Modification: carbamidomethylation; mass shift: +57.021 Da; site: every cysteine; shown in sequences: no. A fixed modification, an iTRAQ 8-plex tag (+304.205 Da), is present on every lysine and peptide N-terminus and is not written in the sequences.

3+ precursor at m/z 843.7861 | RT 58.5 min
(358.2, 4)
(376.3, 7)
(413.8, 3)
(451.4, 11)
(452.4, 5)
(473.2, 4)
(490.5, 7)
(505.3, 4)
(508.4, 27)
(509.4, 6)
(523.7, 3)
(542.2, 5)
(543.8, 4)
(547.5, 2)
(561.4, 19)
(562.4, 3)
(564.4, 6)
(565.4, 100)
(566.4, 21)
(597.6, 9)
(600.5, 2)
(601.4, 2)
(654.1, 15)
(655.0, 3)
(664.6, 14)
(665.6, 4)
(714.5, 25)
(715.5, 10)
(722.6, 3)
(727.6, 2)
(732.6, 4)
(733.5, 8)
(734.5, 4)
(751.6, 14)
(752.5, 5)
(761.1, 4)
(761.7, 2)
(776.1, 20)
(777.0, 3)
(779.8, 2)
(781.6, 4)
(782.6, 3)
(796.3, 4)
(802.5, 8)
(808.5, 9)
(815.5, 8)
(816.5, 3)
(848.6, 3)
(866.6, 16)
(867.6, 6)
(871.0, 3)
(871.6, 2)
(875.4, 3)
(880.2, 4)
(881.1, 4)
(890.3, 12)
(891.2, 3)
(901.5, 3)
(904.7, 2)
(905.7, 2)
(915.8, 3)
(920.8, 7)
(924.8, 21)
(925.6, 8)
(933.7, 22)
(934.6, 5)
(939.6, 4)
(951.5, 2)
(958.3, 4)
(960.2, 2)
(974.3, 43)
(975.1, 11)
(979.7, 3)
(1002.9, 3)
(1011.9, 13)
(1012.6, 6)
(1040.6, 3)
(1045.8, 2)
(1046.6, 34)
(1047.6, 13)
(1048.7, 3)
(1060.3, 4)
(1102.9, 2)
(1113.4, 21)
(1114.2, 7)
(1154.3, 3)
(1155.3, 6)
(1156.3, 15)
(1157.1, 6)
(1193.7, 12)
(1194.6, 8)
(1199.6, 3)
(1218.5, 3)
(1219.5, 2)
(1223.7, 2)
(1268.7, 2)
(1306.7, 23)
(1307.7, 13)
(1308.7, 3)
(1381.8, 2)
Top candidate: ANAP(+15.99)CVIFIDELDSVGGK
Confidence in the match: likely, 70%
Also possible: nothing close
What each peak is: 376.3 (b1), 451.4 (y1), 452.4 (y1 isotope), 508.4 (y2), 509.4 (y2 isotope), 547.5 (y3-H2O), 561.4 (b3), 562.4 (b3 isotope), 565.4 (y3), 566.4 (y3 isotope), 597.6 (b8^2), 654.1 (b9^2), 664.6 (y4), 665.6 (y4 isotope), 751.6 (y5), 752.5 (y5 isotope), 776.1 (b11^2), 866.6 (y6), 867.6 (y6 isotope), 890.3 (b13^2), 924.8 (b14-H2O^2), 933.7 (b14^2), 974.3 (b15-H2O^2), 979.7 (y7), 1011.9 (b16^2 or y16-H2O^2), 1046.6 (b7), 1047.6 (b7 isotope), 1193.7 (b8), 1194.6 (b8 isotope), 1223.7 (y9), 1306.7 (b9), 1307.7 (b9 isotope)

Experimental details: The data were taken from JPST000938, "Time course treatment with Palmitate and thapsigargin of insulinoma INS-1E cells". The specimen is from Rattus rattus. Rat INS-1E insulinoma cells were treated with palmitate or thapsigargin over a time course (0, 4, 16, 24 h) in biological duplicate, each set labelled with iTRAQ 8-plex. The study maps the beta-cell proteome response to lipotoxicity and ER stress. Experimental condition: material: INS-1E insulinoma cells; strain: INS-1E. The sample was digested using trypsin. Mass spectrometer: LTQ Orbitrap Velos. Fragmentation method: CID. Fragment masses are of low resolution, good to about 0.5 m/z.